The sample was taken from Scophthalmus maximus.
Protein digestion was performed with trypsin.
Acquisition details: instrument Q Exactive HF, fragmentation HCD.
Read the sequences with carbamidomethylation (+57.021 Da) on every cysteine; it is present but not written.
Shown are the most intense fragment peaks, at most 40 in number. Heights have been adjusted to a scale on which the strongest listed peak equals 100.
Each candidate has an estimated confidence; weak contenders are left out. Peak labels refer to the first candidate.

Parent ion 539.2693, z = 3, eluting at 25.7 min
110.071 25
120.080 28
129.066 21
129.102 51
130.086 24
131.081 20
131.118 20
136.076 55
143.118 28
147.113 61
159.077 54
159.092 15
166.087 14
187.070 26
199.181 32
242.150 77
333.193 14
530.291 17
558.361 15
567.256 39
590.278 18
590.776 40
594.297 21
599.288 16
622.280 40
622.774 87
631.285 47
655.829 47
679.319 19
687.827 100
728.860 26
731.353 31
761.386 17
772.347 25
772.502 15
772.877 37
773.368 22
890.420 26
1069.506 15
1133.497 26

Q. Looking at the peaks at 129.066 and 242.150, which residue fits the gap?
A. Observed 113.084, residue mass 113.084, matched to leucine or isoleucine (L/I).

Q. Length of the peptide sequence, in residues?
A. 14 amino acid residues.

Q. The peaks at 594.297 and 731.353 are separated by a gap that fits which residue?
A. Gap 137.056: histidine (H), residue mass 137.059.

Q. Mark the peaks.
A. 110.07 (imm. H); 129.07 (b2); 129.10 (y1-H2O); 130.09 (y1-NH3); 147.11 (y1); 159.09 (imm. W); 242.15 (b3); 530.29 (y5-CH4SO); 567.26 (y9^2+); 594.30 (y5); 599.29 (y10-CH4SO^2+); 622.28 (y10-H2O^2+); 622.77 (y10-NH3^2+); 631.29 (y10^2+); 655.83 (y11-CH4SO^2+); 679.32 (y11-NH3^2+); 687.83 (y11^2+); 731.35 (y6); 772.88 (y13^2+); 1069.51 (y9-CH4SO); 1133.50 (y9)

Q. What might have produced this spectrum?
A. AGIIQDTWHM[+15.9949]ATQK (confidence 0.99)